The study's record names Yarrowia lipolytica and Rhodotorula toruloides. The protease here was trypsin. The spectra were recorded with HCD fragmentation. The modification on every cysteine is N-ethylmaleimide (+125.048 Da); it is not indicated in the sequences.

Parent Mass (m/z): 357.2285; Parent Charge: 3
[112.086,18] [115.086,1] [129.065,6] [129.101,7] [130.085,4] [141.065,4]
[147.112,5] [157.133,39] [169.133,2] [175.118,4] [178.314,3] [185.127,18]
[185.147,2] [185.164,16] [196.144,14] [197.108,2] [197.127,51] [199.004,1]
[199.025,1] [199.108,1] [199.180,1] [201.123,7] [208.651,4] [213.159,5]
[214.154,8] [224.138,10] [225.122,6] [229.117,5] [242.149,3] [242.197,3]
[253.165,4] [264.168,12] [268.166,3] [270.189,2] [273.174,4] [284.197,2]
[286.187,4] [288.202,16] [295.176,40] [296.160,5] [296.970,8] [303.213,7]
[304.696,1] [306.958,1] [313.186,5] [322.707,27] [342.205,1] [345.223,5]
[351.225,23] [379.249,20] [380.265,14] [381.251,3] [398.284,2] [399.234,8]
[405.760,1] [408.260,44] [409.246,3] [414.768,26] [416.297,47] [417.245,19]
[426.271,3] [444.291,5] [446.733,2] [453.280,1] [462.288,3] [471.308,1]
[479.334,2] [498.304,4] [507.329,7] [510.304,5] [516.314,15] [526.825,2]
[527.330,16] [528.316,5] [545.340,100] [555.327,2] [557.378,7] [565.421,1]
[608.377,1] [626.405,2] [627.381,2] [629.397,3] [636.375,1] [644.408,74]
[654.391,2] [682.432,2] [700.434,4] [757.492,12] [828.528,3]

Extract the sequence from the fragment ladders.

Converting the precursor at m/z 357.2285 (3+) to neutral mass gives 1068.664 Da.

y series, reading in from the C-terminus, initial value water plus a proton (19.018):
y1 147.112: +128.094 = K
y2 303.213: +156.101 = R
y3 416.297: +113.084 = L/I
y4 545.340: +129.043 = E
y5 644.408: +99.068 = V
y6 757.492: +113.084 = L/I
y7 828.528: +71.036 = A
Last y ion to MH+: 241.14 = perhaps L/I + Q (order unknown)

b-ion series, N-terminus onward, starting at 1.007 (a proton):
b2 242.149: +241.142 = perhaps L/I + Q (order unknown)
b3 313.186: +71.037 = A
b4 426.271: +113.085 = L/I

What the steps support is [gap 241.142]ALVELRK; they leave the rest open. L is written for L/I.

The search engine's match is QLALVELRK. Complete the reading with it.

The gap of 241.142 is QL, calculated 241.143.
Its calculated mass is 1068.666 Da, and the precursor gives 1068.664.

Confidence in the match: 99%
Peaks accounted for:
ion	m/z
y4	545.340
y5	644.408
y3	416.297
b4-H2O	408.260
b3-H2O	295.176
LA-CO internal	157.133
y5++	322.707
y7++	414.768
parent-H2O+++	351.225
y6++	379.249
immonium R-NH3	112.086
LA internal	185.127
y4-H2O	527.330
LV-CO internal	185.164
y4-H2O++	264.168
y6	757.492
b2-H2O	224.138
ELR internal	399.234
a2	214.154
y1-H2O	129.101
b5-H2O	507.329
VE-CO internal	201.123
y2	303.213
b2-NH3	225.122
VE internal	229.117
LV internal	213.159
y4-NH3	528.316
y1	147.112
b3	313.186
b3-NH3	296.160
y3++	208.651
y1-NH3	130.085
y4++	273.174
y2-NH3	286.187
VELR internal	498.304
b4-NH3	409.246
y7	828.528
b2	242.149
b4	426.271
b8++	462.288
y5-NH3	627.381
ALV internal	284.197
y3-H2O	398.284
y8++	471.308
b6-H2O	636.375
b8-H2O++	453.280
y7-H2O++	405.760